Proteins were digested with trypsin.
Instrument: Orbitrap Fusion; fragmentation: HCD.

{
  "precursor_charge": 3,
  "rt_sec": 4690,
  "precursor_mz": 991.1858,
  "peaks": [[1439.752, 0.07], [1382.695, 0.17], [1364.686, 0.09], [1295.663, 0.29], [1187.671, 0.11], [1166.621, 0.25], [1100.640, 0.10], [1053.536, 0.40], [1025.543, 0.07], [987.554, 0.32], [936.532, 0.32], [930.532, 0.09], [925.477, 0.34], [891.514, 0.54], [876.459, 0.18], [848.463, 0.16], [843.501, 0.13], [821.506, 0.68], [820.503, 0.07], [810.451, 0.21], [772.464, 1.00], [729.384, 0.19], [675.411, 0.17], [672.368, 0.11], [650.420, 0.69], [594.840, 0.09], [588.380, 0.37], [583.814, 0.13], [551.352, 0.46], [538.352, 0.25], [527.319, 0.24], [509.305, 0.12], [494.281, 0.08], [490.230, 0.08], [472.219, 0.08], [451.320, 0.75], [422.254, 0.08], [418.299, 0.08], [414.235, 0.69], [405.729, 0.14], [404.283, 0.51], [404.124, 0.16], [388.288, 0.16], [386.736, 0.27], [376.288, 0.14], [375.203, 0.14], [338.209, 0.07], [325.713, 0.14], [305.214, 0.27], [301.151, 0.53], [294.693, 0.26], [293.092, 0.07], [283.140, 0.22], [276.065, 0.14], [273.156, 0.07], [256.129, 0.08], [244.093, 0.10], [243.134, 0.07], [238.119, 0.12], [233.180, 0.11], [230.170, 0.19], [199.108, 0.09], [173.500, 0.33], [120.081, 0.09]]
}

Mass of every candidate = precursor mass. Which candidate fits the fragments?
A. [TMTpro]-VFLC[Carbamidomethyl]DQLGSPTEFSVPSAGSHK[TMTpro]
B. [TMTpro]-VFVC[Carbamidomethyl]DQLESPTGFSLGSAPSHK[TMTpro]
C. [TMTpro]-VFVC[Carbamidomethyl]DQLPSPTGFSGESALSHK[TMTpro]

(B)
Looking at matched b and y ions, we get 9 for A, 23 for B and 12 for C.

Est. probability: 99%
Interpreted peaks: {"120.081": "imm. F", "199.108": "internal PT", "238.119": "internal PTG-H2O", "243.134": "internal LE", "244.093": "internal DQ", "256.129": "internal PTG", "276.065": "internal C[Carbamidomethyl]D", "294.693": "y2++", "305.214": "cleaved tag", "338.209": "y3++", "376.288": "a1+", "386.736": "y4++", "404.124": "internal C[Carbamidomethyl]DQ", "404.283": "b1+", "422.254": "y5++", "451.320": "y1+", "490.230": "internal PTGFS", "494.281": "y7++", "551.352": "b2+", "588.380": "y2+", "650.420": "b3+", "675.411": "y3+", "772.464": "y4+", "810.451": "b4+", "843.501": "y5+", "925.477": "b5+", "930.532": "y6+", "987.554": "y7+", "1025.543": "a6+", "1053.536": "b6+", "1100.640": "y8+", "1166.621": "b7+", "1187.671": "y9+", "1295.663": "b8+", "1364.686": "b9-H2O+", "1382.695": "b9+"}